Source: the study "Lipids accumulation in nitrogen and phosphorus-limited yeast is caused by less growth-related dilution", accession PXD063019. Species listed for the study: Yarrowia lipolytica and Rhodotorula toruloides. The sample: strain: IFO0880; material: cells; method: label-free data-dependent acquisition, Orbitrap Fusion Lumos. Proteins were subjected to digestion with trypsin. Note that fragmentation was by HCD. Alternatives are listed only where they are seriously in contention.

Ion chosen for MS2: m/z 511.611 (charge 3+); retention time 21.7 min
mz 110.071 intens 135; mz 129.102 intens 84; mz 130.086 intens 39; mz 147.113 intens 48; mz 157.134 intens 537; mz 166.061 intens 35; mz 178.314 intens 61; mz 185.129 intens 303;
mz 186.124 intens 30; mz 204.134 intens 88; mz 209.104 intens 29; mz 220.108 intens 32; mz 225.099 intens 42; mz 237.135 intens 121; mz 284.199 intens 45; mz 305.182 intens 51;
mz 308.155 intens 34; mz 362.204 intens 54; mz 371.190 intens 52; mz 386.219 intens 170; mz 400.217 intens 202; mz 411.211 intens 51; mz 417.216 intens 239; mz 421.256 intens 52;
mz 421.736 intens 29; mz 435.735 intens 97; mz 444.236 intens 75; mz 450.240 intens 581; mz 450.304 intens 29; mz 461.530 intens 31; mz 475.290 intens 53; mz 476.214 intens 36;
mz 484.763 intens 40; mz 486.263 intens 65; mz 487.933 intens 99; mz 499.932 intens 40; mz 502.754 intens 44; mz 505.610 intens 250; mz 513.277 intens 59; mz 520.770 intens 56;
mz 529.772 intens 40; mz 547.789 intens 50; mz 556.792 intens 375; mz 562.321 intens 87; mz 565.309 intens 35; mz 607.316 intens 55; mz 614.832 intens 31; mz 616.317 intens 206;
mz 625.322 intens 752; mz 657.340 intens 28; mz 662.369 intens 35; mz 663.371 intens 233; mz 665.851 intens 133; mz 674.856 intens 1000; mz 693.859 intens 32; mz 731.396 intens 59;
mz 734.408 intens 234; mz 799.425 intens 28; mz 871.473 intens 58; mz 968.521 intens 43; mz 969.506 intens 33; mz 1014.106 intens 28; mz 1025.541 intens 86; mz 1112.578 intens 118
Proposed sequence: AIVHSGPHATSLGTGK - 99%
Modified residues: none
Formula: C66H109N21O21
Theoretical neutral mass: 1531.8107 Da
Matched intensity: 89%
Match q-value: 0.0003
Residues whose order the peaks leave open: none
Peak assignments: {"y14^2": 674.856, "y13^2": 625.322, "y14^3": 450.240, "a2": 157.134, "y12^2": 556.792, "b2": 185.129, "precursor-18^3": 505.610, "y13^3": 417.216, "y8": 734.408, "y7": 663.371, "y13-18^2": 616.317, "b8^2": 400.217, "Imm-H": 110.071, "y14-18^2": 665.851, "internal VH": 237.135, "y12": 1112.578, "y15^3": 487.933, "b9^2": 435.735, "y2": 204.134, "y6": 562.321, "y11": 1025.541, "y1-18": 129.102, "b10^2": 486.263, "y15^2": 731.396, "y11^2": 513.277, "y9": 871.473, "b11-18^2": 520.770, "y4": 362.204, "y5": 475.290, "b4": 421.256, "y3": 305.182, "y12-18^2": 547.789, "y1": 147.113, "b3": 284.199, "y10": 968.521, "internal HS": 225.099, "b11^2": 529.772, "y10^2": 484.763, "y1-17": 130.086, "b6": 565.309, "b7": 662.369, "b15^2": 693.859, "b13^2": 614.832, "y2-18": 186.124, "internal HA": 209.104, "b8": 799.425}